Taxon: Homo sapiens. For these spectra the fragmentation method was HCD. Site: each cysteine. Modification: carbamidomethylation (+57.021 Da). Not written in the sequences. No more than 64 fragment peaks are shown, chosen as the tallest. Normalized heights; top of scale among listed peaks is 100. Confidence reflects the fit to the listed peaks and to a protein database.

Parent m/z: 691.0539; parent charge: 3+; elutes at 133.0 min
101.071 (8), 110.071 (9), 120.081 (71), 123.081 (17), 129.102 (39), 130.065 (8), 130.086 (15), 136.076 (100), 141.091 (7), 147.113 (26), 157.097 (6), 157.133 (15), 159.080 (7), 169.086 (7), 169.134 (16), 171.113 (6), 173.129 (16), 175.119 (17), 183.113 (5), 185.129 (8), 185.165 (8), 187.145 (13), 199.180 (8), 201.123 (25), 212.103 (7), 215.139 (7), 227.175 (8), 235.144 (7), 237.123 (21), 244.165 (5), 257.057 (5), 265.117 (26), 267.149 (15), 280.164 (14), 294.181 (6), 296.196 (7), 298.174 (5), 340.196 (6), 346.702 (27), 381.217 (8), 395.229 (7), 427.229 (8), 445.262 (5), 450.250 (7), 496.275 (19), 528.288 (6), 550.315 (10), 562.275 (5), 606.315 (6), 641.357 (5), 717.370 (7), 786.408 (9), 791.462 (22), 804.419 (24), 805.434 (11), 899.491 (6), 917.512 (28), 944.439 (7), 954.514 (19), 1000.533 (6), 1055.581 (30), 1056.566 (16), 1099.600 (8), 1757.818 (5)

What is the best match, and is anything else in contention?
SPNKLYTLVTYVPVTTFK
Reliability: confident, 99%
Alternative assignments: none

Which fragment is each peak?
120.081 [immonium F], 129.102 [y1-18], 130.086 [y1-17], 136.076 [immonium Y], 147.113 [y1], 157.097 [a2], 173.129 [internal VT-28], 183.113 [internal VT-18], 187.145 [internal TL-28], 201.123 [internal VT], 212.103 [internal PN], 215.139 [internal TL], 237.123 [internal YT-28], 265.117 [internal YT], 294.181 [y2], 296.196 [internal VPV], 298.174 [y5^2], 340.196 [internal PNK], 346.702 [y6^2], 395.229 [y3], 427.229 [b4], 450.250 [b8-18^2], 496.275 [y4], 528.288 [y9^2], 550.315 [b10-18^2], 786.408 [b7-18], 791.462 [y7], 804.419 [b7], 899.491 [b8-18], 917.512 [b8], 954.514 [y8], 1055.581 [y9], 1099.600 [b10-18]